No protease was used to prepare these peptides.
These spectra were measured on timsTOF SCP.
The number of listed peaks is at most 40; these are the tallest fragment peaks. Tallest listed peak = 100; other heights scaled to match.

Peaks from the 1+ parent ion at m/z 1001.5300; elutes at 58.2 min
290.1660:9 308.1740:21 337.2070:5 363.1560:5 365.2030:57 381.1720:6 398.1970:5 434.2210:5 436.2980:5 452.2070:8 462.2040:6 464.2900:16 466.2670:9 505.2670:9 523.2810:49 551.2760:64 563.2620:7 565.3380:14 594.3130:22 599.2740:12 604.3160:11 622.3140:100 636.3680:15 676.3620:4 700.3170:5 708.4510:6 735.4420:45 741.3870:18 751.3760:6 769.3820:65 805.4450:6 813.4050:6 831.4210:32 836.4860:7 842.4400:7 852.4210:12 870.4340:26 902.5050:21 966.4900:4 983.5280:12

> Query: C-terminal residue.
L/I, that is, leucine or isoleucine.

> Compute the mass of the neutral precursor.
(m/z − 1.00728) × 1 = 1000.523 Da.

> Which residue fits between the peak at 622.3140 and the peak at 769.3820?
The match is phenylalanine (F): gap 147.0680, residue mass 147.0684.

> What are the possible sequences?
1. GLHGWAFTL (high, 99%)

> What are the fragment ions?
308.1740 [b3], 381.1720 [int HGW], 452.2070 [int HGWA], 523.2810 [a5], 551.2760 [b5], 594.3130 [a6], 622.3140 [b6], 741.3870 [a7], 751.3760 [b7-H2O], 769.3820 [b7], 813.4050 [y7-H2O], 831.4210 [y7], 842.4400 [a8], 852.4210 [b8-H2O], 870.4340 [b8]
Likely interfering peptide: VPPAVTGITF/1 at m/z 1001.57, with 464.2900 [b5], 565.3380 [b6], 735.4420 [b8], 805.4450 [y8], 836.4860 [b9], 902.5050 [y9]